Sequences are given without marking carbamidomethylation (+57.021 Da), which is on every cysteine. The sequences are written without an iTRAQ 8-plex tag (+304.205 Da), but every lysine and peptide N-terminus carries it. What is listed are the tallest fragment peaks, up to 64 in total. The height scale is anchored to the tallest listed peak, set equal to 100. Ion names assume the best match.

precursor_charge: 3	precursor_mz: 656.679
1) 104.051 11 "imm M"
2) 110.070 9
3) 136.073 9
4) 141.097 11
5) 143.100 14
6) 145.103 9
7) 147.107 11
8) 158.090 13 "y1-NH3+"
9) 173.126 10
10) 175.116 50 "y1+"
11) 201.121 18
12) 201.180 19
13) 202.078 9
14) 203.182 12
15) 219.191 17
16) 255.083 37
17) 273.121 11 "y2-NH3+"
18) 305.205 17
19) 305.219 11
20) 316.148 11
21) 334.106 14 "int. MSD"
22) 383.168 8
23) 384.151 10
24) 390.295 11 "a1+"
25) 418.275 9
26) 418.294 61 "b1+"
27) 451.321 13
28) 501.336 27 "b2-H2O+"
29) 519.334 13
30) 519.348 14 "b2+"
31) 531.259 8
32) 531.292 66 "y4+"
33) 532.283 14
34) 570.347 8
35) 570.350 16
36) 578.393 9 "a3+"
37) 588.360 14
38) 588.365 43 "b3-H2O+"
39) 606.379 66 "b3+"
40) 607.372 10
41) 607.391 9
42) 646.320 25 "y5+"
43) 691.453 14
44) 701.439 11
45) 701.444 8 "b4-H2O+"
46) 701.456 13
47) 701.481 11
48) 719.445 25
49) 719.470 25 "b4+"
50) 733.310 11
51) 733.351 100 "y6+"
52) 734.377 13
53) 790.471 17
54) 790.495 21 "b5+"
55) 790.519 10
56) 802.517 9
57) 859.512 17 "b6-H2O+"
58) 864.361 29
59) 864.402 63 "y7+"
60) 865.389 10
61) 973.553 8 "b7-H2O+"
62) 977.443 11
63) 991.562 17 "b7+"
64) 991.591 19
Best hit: LTSLASNLMSDLQDR 99%
Formula: C75[13C]7H142N23[15N]O29S
Source protein: Arf-GAP domain-containing protein (Ahy_A01g004093, A0A445EVC7)
Position in protein: 342-356
Species: Arachis hypogaea

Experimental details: The sample comes from Arachis hypogaea. Conditions of this sample: run type: fraction series; material: shell; extract: high-pH reversed-phase peptide fraction; itraq channels: mixed treatment conditions. Protease: trypsin. Note that the instrument was TripleTOF 5600.